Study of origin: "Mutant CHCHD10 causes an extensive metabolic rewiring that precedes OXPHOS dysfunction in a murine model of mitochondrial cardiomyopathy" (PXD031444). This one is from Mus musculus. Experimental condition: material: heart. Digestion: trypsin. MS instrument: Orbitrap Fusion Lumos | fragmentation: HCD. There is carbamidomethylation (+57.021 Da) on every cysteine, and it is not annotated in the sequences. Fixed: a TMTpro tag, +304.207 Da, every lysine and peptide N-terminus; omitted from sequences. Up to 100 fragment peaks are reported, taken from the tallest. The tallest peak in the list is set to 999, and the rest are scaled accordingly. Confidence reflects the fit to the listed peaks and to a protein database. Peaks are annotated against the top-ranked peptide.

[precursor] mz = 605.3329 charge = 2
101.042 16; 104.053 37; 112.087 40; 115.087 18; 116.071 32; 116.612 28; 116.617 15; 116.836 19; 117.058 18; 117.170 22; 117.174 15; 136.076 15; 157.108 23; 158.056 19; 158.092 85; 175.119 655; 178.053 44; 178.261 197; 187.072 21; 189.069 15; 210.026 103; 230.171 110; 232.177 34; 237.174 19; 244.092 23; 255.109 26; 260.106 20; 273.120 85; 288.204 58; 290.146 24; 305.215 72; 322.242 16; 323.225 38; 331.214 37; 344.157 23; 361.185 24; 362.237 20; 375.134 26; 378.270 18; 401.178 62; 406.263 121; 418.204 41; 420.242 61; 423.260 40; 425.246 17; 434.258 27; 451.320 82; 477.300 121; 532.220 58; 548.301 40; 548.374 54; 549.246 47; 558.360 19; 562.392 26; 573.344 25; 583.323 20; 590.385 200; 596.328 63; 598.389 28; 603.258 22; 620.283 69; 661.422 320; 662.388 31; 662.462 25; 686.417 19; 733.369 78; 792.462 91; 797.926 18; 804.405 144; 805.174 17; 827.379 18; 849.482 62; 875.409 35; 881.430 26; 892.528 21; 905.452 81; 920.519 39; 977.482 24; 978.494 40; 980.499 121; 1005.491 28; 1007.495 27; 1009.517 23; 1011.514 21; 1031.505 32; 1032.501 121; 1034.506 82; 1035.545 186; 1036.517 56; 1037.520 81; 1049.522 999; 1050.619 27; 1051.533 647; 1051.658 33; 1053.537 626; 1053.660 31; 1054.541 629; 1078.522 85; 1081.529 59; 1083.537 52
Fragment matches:
175.12 y1 +R
290.15 y2 +D
361.19 y3 +A
418.20 y4 +G
549.25 y5 +M
620.28 y6 +A
733.37 y7 +L
804.41 y8 +A
406.26 b1 +T
477.30 b2 +A
590.39 b3 +L
661.42 b4 +A
792.46 b5 +M
849.48 b6 +G
920.52 b7 +A
1035.55 b8 +D
157.11 y1-H2O
158.09 y1-NH3
273.12 y2-NH3
344.16 y3-NH3
401.18 y4-NH3
532.22 y5-NH3
603.26 y6-NH3
378.27 a1
562.39 a3
892.53 a7
596.33 p-H2O²⁺
244.09 internal GAD
260.11 internal AMG
375.13 internal MGAD
104.05 M immonium
112.09 R-NH3 immonium
305.22 intact tag
Proposed sequence: TALAMGADR (0.99)
Mods: only the fixed ones
Molecular formula: C44[13C]7H89N13[15N]2O16S
Calculated monoisotopic mass: 1208.6508 Da
Precursor mass error: +0.4 ppm
Share of listed intensity explained: 35%
Order taken from the database: none